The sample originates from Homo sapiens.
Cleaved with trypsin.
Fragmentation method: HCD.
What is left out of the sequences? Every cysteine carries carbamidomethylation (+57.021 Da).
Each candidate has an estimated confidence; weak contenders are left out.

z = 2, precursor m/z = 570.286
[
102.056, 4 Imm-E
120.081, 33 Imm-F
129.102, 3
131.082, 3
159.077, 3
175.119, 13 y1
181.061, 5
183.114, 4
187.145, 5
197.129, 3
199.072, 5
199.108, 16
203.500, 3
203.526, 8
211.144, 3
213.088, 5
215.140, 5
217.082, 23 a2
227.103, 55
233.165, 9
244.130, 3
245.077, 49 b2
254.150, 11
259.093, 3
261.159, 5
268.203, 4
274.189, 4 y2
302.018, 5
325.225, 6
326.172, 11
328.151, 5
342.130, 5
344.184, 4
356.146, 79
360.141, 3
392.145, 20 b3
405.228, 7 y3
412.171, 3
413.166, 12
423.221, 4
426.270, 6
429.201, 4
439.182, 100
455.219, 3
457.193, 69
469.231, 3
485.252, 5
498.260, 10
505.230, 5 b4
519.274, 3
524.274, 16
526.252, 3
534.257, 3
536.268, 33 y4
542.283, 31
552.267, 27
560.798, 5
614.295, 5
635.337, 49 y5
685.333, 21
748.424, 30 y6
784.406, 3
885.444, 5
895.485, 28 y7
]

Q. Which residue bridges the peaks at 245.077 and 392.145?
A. Between the peaks lies a gap of 147.068, matching phenylalanine (F), for which the residue mass is 147.068.

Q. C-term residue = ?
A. Arginine (R)

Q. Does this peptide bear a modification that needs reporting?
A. No, nothing to report.

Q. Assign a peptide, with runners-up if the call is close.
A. DEFLVMMVR - firm

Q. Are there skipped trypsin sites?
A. No missed cleavages.

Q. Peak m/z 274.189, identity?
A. For m/z 274.189, the assignment is y2: the last 2 residues (VR), charge 1+.

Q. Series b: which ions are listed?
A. b2, b3 and b4.

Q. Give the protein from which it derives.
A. Troponin C, slow skeletal and cardiac muscles (TNNC1, P63316), residues 75 to 83.